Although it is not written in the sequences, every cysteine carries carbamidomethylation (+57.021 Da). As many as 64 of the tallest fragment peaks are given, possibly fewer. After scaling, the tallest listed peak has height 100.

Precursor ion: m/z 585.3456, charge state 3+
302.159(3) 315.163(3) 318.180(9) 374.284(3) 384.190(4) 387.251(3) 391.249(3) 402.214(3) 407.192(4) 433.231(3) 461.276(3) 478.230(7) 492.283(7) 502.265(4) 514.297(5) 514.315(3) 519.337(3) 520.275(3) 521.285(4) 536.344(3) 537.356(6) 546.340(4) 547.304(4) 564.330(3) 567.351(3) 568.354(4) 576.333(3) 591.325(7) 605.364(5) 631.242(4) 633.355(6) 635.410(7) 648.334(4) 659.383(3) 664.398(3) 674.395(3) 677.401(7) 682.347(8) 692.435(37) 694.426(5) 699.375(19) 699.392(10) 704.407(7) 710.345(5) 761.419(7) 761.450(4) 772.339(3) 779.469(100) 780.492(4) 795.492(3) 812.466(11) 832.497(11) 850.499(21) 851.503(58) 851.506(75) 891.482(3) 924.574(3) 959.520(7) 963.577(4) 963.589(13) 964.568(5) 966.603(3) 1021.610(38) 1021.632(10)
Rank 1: TLVGTLPIFLNALPER
Match confidence: 0.90
Other contenders: none
Modified residues: none; Chemical formula: C82H136N20O22; Calculated mass: 1753.0138 Da; Precursor mass error: +0.7 ppm; Matched intensity: 12%; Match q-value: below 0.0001; Protein: Protein translocase subunit SecA (secA, A0A3M7TCD5); Measured neutral mass: 1753.015 Da; Order not shown by the fragments: T1-I8, N11-A12, L13-R16
Peak annotations:
514.297 → y4
699.375 → y6
812.466 → y7
959.520 → y8
795.492 → b8
384.190 → y3-17
682.347 → y6-17
576.333 → y10-18^2
633.355 → y11-17^2
761.450 → y14-18^2
567.351 → b6-18
664.398 → b7-18
Probable co-eluting peptide: FGIASGVYLLK, charge 2, m/z 584.34; its peaks: b3 318.180, y4 536.344, y5 635.410, y6 692.435, y8 850.499, y9 963.577

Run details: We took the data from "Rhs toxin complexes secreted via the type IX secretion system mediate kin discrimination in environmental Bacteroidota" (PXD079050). Material from Chryseobacterium nematophagum was analysed. Experimental condition: material: culture supernatant (secreted proteins); genotype: wild type; time: overnight culture; extract: TCA precipitation. Peptides were produced with trypsin as the protease. The instrument was timsTOF HT.